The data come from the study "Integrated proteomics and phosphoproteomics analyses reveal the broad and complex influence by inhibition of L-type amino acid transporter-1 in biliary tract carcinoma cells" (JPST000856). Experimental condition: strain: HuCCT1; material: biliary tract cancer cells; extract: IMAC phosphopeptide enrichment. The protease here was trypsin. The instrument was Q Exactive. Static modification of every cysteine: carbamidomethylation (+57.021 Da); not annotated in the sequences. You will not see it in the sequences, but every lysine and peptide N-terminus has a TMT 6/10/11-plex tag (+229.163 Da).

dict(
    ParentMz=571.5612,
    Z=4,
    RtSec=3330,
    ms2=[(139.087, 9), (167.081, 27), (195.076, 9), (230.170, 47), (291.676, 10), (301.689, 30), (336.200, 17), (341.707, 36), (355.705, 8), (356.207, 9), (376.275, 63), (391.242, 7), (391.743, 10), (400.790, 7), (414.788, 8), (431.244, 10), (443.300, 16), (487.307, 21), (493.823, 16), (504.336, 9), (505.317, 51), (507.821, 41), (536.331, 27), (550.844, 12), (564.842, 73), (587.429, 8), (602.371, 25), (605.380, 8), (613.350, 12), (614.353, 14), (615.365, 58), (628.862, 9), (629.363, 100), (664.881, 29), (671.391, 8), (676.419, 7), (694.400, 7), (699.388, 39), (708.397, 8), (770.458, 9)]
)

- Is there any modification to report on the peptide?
  The answer is yes: phosphorylation on S13.

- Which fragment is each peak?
  376.28 = y(1) +K | 505.32 = y(2) +E | 602.37 = y(3) +P | 301.69 = y(3)++ | 587.43 = b(1) +K | 414.79 = b(4)++ +LGA | 443.30 = b(5)++ +G | 507.82 = b(6)++ +E | 536.33 = b(7)++ +G | 564.84 = b(8)++ +G | 629.36 = b(9)++ +E | 664.88 = b(10)++ +A | 708.40 = b(11)++ +S | 487.31 = y(2)-H2O | 671.39 = y(4)-H3PO4 | 336.20 = y(4)-H3PO4++ | 770.46 = y(5)-H3PO4 | 699.39 = b(11)-H2O++ | 230.17 = tag ion

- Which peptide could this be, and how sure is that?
  1. KLGAGEGGEASVS(ph)PEK (99%)

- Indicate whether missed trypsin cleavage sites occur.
  1 left uncut: after K1.

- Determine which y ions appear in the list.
  y1, y2 and y3.

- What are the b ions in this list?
  b1, b4, b5, b6, b7, b8, b9, b10 and b11.